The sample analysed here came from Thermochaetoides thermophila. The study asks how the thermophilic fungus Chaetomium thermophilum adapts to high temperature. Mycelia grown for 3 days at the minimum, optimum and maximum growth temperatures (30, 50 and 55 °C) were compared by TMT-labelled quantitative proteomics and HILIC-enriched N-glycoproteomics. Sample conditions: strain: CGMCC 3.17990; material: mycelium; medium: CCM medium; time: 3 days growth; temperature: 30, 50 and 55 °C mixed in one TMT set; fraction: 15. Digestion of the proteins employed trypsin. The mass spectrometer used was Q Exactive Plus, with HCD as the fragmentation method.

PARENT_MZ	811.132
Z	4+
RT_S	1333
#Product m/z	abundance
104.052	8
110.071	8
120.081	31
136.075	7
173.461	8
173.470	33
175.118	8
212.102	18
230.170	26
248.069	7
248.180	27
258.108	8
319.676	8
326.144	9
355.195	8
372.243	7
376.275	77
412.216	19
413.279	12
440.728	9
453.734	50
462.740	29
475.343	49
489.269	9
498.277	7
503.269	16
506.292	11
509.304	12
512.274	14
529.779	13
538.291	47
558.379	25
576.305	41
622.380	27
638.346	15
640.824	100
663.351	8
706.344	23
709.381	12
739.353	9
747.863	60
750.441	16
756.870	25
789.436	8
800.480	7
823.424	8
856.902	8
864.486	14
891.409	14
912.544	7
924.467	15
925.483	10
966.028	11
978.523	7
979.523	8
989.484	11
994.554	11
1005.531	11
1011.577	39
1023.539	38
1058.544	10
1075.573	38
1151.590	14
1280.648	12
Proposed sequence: (tmt)-AAHEANTVQEMTMSC(cam)FEPNNQM(ox)VK(tmt) - 99%
Elemental formula: C129[13C]8H219N35[15N]2O45S4 | Theoretical neutral mass: 3240.5078 Da | Bonds covered: 18 of 23 | Organism: Chaetomium thermophilum | Measured neutral mass: 3240.499 Da | Residues whose order the peaks leave open: A1-A2, M13-E17
Ions assigned:
376.275  y1
475.343  y2
622.380  y3
750.441  y4
864.486  y5
978.523  y6
1075.573  y7
538.291  y7²⁺
372.243  b2
509.304  b3
638.346  b4
319.676  b4²⁺
709.381  b5
355.195  b5²⁺
823.424  b6
412.216  b6²⁺
924.467  b7
462.740  b7²⁺
1023.539  b8
512.274  b8²⁺
1151.590  b9
576.305  b9²⁺
1280.648  b10
640.824  b10²⁺
706.344  b11²⁺
756.870  b12²⁺
558.379  y3-CH4SO
800.480  y5-CH4SO
1011.577  y7-CH4SO
1058.544  y7-NH3
506.292  y7-CH4SO²⁺
529.779  y7-NH3²⁺
453.734  b7-H2O²⁺
1005.531  b8-H2O
503.269  b8-H2O²⁺
747.863  b12-H2O²⁺
856.902  b14-H2O²⁺
212.102  int. PN
248.069  int. SC(cam)
258.108  int. QE
326.144  int. PNN
104.052  imm(M)
110.071  imm(H)
120.081  imm(F)
230.170  intact tag